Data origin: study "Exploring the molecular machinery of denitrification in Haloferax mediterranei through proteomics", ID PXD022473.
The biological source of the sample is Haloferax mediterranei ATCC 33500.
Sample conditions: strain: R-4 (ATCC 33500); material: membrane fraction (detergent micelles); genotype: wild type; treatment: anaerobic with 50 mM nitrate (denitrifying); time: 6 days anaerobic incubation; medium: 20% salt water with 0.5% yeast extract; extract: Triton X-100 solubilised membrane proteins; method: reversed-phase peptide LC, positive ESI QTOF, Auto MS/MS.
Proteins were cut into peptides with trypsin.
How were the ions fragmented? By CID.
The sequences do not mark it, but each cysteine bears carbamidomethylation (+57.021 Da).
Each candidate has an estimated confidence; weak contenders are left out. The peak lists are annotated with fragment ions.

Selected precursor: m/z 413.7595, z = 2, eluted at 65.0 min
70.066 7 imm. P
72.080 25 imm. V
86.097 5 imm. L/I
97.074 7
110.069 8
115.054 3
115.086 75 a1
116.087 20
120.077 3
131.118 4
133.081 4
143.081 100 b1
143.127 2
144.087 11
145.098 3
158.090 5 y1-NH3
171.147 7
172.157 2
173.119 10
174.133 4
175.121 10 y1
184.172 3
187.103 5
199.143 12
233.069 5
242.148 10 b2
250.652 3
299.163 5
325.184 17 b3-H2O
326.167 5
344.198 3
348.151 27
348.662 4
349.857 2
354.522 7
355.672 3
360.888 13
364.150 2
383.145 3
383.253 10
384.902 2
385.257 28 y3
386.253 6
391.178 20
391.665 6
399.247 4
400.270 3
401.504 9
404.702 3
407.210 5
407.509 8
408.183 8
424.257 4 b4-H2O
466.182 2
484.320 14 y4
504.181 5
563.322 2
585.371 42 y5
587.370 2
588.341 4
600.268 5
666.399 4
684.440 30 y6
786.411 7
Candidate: [Carbamyl]-VVTVPLR
Match confidence: fairly high, 85%
Other possibilities: none in contention
Mods: carbamylation on the N-terminus; Elemental formula: C37H67N11O10; Calculated mass: 825.5072 Da; Intensity explained: 55%; Backbone bonds with an ion: 5 of 6; Protein's organism: Haloferax mediterranei; Precursor neutral mass: 825.504 Da